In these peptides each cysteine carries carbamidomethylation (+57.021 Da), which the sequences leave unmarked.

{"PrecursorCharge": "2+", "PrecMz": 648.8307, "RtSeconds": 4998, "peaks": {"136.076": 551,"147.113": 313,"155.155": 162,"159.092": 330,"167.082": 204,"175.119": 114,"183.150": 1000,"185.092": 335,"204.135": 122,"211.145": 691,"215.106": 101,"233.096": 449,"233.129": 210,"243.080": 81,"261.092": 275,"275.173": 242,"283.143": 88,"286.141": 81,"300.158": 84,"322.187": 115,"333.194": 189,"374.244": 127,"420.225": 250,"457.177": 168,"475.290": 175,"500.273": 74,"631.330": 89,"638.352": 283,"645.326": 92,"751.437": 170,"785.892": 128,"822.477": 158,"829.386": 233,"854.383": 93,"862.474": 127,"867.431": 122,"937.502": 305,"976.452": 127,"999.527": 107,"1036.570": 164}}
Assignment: EMVDALYTVAGK
Certainty: 99%
PTMs: none
Formula: C57H93N13O19S
Mass error: +2.9 ppm
Intensity explained: 43%
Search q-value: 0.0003
From protein: NAD-dependent epimerase/dehydratase domain-containing protein (101738995, A0A8R1WKB9)
Residues: 251-262
Neutral mass: 1295.647 Da
Assigned peaks: immonium Y 136.076, a_2 233.096, y_1 147.113, y_9 937.502, y_6 638.352, b_2 261.092, y_3 275.173, y_5 475.290, y_7 751.437, b_4-H2O 457.177, y_10 1036.570, y_8 822.477, y_4 374.244, y_2 204.135, DAL internal 300.158, VDA internal 286.141, b_2-H2O 243.080

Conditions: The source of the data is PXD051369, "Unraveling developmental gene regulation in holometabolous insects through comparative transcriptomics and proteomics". Species of origin: Bombyx mori. The sample: material: whole animal; time: pupa, day 3 post-pupation; stage: pupa. Digestion protease: trypsin. Note that the data were acquired on Orbitrap Exploris 480 with HCD fragmentation.